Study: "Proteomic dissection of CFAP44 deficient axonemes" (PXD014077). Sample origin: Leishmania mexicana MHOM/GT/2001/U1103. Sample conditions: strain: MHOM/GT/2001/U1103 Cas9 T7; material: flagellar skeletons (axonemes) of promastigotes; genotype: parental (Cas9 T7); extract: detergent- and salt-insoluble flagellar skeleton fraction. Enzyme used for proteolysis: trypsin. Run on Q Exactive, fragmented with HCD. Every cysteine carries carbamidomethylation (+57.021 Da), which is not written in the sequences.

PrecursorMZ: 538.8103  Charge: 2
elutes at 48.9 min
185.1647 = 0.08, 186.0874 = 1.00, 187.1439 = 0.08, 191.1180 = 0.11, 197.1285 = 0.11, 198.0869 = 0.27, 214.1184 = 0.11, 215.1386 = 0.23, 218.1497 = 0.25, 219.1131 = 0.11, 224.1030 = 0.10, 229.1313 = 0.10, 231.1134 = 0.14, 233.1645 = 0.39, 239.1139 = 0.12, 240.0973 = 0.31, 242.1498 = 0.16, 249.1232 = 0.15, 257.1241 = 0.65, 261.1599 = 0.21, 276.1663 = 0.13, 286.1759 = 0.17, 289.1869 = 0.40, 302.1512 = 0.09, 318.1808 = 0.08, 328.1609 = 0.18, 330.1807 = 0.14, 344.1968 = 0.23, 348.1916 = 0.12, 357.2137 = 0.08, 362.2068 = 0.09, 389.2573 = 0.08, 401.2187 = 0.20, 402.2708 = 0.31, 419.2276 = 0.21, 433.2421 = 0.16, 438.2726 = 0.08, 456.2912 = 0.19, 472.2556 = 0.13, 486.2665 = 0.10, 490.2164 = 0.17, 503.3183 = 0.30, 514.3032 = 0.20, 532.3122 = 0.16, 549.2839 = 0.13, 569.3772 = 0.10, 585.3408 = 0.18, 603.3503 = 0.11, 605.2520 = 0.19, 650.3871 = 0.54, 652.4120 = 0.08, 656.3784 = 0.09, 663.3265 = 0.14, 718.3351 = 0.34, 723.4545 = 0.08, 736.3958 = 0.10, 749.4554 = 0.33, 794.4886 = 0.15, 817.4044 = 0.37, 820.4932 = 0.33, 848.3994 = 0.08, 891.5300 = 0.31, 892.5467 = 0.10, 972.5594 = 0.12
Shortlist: {"NAAAVFTLAAK": "99%"}
Molecular formula: C49H81N13O14
Explained intensity: 59%
Cleavages seen: 8 of 10
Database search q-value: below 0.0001
Source protein: AAA+ ATPase domain-containing protein (LMXM_34_1260, E9B605)
Position in protein: 182-192
Precursor neutral mass: 1075.606 Da
Stretches of unproven order: N1-A2, A10-K11
Matched peaks:
218.15: y2
289.19: y3
402.27: y4
503.32: y5
650.39: y6
749.46: y7
820.49: y8
891.53: y9
186.09: b2
257.12: b3
328.16: b4
239.11: b3-H2O
240.10: b3-NH3
229.13: a3
187.14: int TL-CO
197.13: int TL-H2O
214.12: int AAA
215.14: int TL
231.11: int FT-H2O
242.15: int AAV
249.12: int FT
286.18: int TLA
318.18: int AVF
330.18: int VFT-H2O
344.20: int FTL-H2O
348.19: int VFT
357.21: int TLAA
362.21: int FTL
419.23: int AVFT
433.24: int FTLA